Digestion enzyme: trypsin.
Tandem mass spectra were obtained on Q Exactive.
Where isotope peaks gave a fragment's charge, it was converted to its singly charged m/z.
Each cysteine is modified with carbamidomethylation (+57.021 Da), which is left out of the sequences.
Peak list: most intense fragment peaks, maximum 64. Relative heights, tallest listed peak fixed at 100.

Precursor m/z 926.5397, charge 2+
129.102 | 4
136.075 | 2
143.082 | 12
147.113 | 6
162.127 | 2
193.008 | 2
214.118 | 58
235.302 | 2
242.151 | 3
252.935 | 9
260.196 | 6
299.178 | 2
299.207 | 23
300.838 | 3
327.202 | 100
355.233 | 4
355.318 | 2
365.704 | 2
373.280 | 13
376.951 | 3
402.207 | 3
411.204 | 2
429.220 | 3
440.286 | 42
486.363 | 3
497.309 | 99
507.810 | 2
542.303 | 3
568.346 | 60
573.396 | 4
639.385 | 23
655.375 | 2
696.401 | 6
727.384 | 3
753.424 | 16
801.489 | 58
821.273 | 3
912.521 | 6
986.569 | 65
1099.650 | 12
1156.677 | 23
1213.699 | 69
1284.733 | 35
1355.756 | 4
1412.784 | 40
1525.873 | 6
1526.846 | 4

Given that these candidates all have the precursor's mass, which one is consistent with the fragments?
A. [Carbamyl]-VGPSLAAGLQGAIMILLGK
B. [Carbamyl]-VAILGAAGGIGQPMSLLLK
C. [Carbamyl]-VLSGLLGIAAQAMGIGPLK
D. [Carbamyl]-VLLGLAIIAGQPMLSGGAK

B
Matched b and y fragment ions: 2 for A, 22 for B, 3 for C and 2 for D.

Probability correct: 90%
Peak assignments:
129.10,y1-H2O
143.08,b1
147.11,y1
214.12,b2
242.15,int LGA
260.20,y2
299.21,a3
327.20,b3
355.23,int AILG
373.28,y3
440.29,b4
486.36,y4
497.31,b5
542.30,int PMSLL
568.35,b6
573.40,y5
639.39,b7
696.40,b8
753.42,b9
801.49,y7
912.52,y8-NH3
986.57,y9
1099.65,y10
1156.68,y11
1213.70,y12
1284.73,y13
1412.78,y15
1525.87,y16